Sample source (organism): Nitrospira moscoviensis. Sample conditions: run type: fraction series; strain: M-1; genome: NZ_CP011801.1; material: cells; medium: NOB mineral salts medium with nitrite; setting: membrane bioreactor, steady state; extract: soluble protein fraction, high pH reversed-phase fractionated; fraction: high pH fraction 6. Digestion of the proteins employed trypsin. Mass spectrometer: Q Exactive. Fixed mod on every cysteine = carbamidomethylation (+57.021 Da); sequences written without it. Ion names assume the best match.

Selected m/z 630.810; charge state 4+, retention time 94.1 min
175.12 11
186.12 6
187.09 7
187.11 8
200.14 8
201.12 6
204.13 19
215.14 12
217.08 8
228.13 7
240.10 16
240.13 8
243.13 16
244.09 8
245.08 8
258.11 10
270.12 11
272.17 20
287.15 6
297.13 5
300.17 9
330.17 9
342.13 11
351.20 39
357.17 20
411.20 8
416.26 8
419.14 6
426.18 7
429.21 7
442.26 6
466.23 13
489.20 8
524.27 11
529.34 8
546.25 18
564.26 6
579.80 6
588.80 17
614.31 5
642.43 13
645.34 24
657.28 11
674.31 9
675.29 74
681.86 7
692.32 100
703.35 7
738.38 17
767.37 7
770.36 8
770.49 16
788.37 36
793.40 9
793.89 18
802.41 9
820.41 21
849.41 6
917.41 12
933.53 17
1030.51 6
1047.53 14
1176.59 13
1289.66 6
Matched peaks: 204.13 y2, 351.20 y3, 466.23 y4, 692.32 y6, 820.41 y7, 1047.53 y9, 524.27 y9²⁺, 1176.59 y10, 588.80 y10²⁺, 1289.66 y11, 645.34 y11²⁺, 738.38 y12²⁺, 802.41 y13²⁺, 546.25 b5, 675.29 b6, 788.37 b7, 917.41 b8, 186.12 y2-H2O, 187.11 y2-NH3, 674.31 y6-H2O, 1030.51 y9-NH3, 579.80 y10-H2O²⁺, 793.40 y13-H2O²⁺, 793.89 y13-NH3²⁺, 240.13 b2-NH3, 657.28 b6-H2O, 770.36 b7-H2O, 200.14 int. NL-CO, 215.14 int. EL-CO, 217.08 int. DE-CO, 228.13 int. NL, 240.10 int. EQ-H2O, 243.13 int. EL, 244.09 int. EN, 245.08 int. DE, 258.11 int. EQ, 272.17 int. WL-CO, 300.17 int. WL, 342.13 int. PED, 357.17 int. LEN, 411.20 int. WLE-H2O, 419.14 int. SSDE, 429.21 int. WLE, 489.20 int. PEDF
Putative peptide: KQSSDELEQWLENLKPEDFGK (high, 99%)
PTMs: none
Formula: C111H170N28O39
Calculated mass: 2519.2180 Da
Explained intensity: 81%
From protein: BFN domain-containing protein (NITMOv2_1764, A0A0K2GBD7)
Neutral mass: 2519.211 Da
Stretches of unproven order: K1-D5, N13-L14, P16-E17, G20-K21